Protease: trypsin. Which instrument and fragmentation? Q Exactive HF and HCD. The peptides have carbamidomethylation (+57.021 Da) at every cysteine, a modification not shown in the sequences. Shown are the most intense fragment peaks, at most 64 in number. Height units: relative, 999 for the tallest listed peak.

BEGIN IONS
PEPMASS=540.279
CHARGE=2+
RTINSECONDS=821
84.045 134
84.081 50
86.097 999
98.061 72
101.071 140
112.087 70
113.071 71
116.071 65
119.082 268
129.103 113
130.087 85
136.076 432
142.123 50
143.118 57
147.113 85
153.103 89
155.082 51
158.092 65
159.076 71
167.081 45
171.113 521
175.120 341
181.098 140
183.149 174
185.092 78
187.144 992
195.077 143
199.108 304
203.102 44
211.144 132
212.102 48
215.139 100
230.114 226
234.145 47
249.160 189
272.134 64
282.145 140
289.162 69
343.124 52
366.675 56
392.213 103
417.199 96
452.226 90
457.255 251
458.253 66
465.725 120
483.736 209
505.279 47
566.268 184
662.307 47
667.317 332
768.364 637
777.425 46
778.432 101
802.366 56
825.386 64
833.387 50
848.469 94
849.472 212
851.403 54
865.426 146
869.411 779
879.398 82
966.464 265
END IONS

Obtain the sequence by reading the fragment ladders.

The precursor m/z of 540.279 at charge 2+ translates to a neutral mass of 1078.543 Da.

The y ions, taken from the C-terminus, build up from water plus a proton (19.018):
y1 175.120: +156.102 = R
y2 289.162: +114.042 = N
y3 452.226: +163.064 = Y
y4 566.268: +114.042 = N
y5 667.317: +101.049 = T
y6 768.364: +101.047 = T
y7 869.411: +101.047 = T
y8 966.464: +97.053 = P
Delta mass, final y ion to intact peptide (MH+): 113.09 = L/I

The assignment is IPTTTNYNR, and calculation gives its mass as 1078.541 Da. The ladders do not distinguish L from I.

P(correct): 99%
Peaks accounted for: 175.120 = y1, 289.162 = y2, 452.226 = y3, 566.268 = y4, 667.317 = y5, 768.364 = y6, 869.411 = y7, 966.464 = y8, 483.736 = y8²⁺, 211.144 = b2, 158.092 = y1-NH3, 272.134 = y2-NH3, 851.403 = y7-H2O, 183.149 = a2, 171.113 = internal-PT-CO, 181.098 = internal-PT-H2O, 185.092 = internal-TT-H2O, 199.108 = internal-PT, 203.102 = internal-TT, 86.097 = Imm-L/I, 112.087 = Imm-R-NH3, 136.076 = Imm-Y